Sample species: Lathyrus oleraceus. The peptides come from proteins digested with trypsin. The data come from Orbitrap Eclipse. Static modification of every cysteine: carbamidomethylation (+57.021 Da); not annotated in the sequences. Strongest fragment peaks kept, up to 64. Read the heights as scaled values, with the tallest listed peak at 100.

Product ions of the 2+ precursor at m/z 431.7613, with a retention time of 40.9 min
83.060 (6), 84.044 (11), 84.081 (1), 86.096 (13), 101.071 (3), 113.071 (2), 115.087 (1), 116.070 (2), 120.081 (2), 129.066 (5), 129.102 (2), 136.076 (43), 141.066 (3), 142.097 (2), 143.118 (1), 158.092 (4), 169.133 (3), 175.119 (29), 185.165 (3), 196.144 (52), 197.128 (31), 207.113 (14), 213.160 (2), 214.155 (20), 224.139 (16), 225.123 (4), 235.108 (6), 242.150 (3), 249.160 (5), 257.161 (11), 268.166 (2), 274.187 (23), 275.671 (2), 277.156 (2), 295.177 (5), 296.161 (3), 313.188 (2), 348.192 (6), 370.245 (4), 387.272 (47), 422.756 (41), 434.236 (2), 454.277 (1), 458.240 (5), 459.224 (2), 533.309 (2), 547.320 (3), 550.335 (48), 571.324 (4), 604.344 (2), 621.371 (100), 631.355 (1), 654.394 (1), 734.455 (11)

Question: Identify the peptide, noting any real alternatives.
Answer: QLAYIVR
P(correct): 99%

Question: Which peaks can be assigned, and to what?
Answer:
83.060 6 ?
84.044 11 immonium Q-NH3
84.081 1 ?
86.096 13 immonium L/I
101.071 3 a1
113.071 2 ?
115.087 1 ?
116.070 2 ?
120.081 2 ?
129.066 5 ?
129.102 2 ?
136.076 43 immonium Y
141.066 3 ?
142.097 2 ?
143.118 1 ?
158.092 4 y1-NH3
169.133 3 ?
175.119 29 y1
185.165 3 int IV-CO
196.144 52 ?
197.128 31 ?
207.113 14 int AY-CO
213.160 2 int IV
214.155 20 a2
224.139 16 b2-H2O
225.123 4 b2-NH3
235.108 6 int AY
242.150 3 b2
249.160 5 int YI-CO
257.161 11 y2-NH3
268.166 2 ?
274.187 23 y2
275.671 2 y4++
277.156 2 int YI
295.177 5 b3-H2O
296.161 3 b3-NH3
313.188 2 b3
348.192 6 int LAY
370.245 4 y3-NH3
387.272 47 y3
422.756 41 parent-H2O++
434.236 2 ?
454.277 1 ?
458.240 5 b4-H2O
459.224 2 b4-NH3
533.309 2 y4-NH3
547.320 3 ?
550.335 48 y4
571.324 4 b5-H2O
604.344 2 y5-NH3
621.371 100 y5
631.355 1 ?
654.394 1 ?
734.455 11 y6

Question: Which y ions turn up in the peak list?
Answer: y1, y2, y3, y4, y5 and y6.

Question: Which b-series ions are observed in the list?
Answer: b2 and b3.

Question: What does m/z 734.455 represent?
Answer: m/z 734.455 is labelled y6, which refers to the last 6 residues (LAYIVR), charge 1+.

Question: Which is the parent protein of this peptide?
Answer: Chloroplast protein import component Toc159 (Q9LKR1, Pisum sativum), residues 1300 to 1306 (other genes whose proteins hold it: 4).